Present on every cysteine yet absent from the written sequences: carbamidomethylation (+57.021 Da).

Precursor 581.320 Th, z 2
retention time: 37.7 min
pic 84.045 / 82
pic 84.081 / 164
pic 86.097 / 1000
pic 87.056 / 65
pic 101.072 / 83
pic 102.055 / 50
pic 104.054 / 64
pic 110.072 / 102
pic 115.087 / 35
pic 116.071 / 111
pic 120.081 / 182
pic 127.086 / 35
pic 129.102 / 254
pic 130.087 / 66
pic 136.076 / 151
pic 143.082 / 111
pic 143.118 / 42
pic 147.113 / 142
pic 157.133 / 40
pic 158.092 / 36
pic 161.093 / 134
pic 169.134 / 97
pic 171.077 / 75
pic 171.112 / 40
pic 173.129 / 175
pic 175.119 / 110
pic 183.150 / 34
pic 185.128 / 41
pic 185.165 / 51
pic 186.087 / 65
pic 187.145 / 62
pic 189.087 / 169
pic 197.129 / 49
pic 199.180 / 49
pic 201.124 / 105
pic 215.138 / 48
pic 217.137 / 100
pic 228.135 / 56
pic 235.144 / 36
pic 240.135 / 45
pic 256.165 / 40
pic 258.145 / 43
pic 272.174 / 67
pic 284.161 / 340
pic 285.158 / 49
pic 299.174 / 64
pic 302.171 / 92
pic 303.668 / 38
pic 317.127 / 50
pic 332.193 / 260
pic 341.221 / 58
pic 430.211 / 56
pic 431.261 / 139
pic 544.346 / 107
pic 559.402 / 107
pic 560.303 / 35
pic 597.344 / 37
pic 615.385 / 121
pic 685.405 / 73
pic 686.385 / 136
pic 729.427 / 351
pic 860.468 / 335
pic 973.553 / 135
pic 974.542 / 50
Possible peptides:
* STLMNALVGQK, 99%
Mods: none | Molecular formula: C49H88N14O16S | Calculated mass: 1160.6223 Da | Bond coverage: 8 of 10 | Neutral mass: 1160.625 Da | Order taken from the database: S1-T2, G9-Q10
Peak labels:
pic 84.045 / 82 = imm. Q-NH3
pic 84.081 / 164 = imm. K-NH3
pic 86.097 / 1000 = imm. L/I
pic 87.056 / 65 = imm. N
pic 101.072 / 83 = imm. Q
pic 102.055 / 50 = none
pic 104.054 / 64 = imm. M
pic 110.072 / 102 = none
pic 115.087 / 35 = none
pic 116.071 / 111 = none
pic 120.081 / 182 = none
pic 127.086 / 35 = none
pic 129.102 / 254 = y1-H2O
pic 130.087 / 66 = y1-NH3
pic 136.076 / 151 = none
pic 143.082 / 111 = none
pic 143.118 / 42 = none
pic 147.113 / 142 = y1
pic 157.133 / 40 = int AL-CO
pic 158.092 / 36 = int NA-CO
pic 161.093 / 134 = a2
pic 169.134 / 97 = none
pic 171.077 / 75 = b2-H2O
pic 171.112 / 40 = none
pic 173.129 / 175 = none
pic 175.119 / 110 = none
pic 183.150 / 34 = none
pic 185.128 / 41 = int AL
pic 185.165 / 51 = none
pic 186.087 / 65 = int NA
pic 187.145 / 62 = int TL-CO
pic 189.087 / 169 = b2
pic 197.129 / 49 = int TL-H2O
pic 199.180 / 49 = none
pic 201.124 / 105 = none
pic 215.138 / 48 = int TL
pic 217.137 / 100 = none
pic 228.135 / 56 = none
pic 235.144 / 36 = none
pic 240.135 / 45 = none
pic 256.165 / 40 = none
pic 258.145 / 43 = y2-NH3
pic 272.174 / 67 = none
pic 284.161 / 340 = b3-H2O
pic 285.158 / 49 = int VGQ
pic 299.174 / 64 = int NAL
pic 302.171 / 92 = b3
pic 303.668 / 38 = none
pic 317.127 / 50 = int MNA
pic 332.193 / 260 = y3
pic 341.221 / 58 = int ALVG
pic 430.211 / 56 = int LMNA
pic 431.261 / 139 = y4
pic 544.346 / 107 = y5
pic 559.402 / 107 = none
pic 560.303 / 35 = none
pic 597.344 / 37 = none
pic 615.385 / 121 = y6
pic 685.405 / 73 = none
pic 686.385 / 136 = none
pic 729.427 / 351 = y7
pic 860.468 / 335 = y8
pic 973.553 / 135 = y9
pic 974.542 / 50 = none

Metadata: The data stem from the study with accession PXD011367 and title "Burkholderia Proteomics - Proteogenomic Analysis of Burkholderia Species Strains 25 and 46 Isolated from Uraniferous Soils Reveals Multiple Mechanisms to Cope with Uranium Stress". organism=Burkholderia sp. H5.7(2011). Recorded for this sample: strain: SRS-46; genome: SAMN08567954; material: cells; treatment: untreated (no uranium); dose: 0 µM uranium; time: 1 day; medium: 4 M medium with 0.04% yeast extract. The proteins were cleaved with trypsin. MS used: Q Exactive.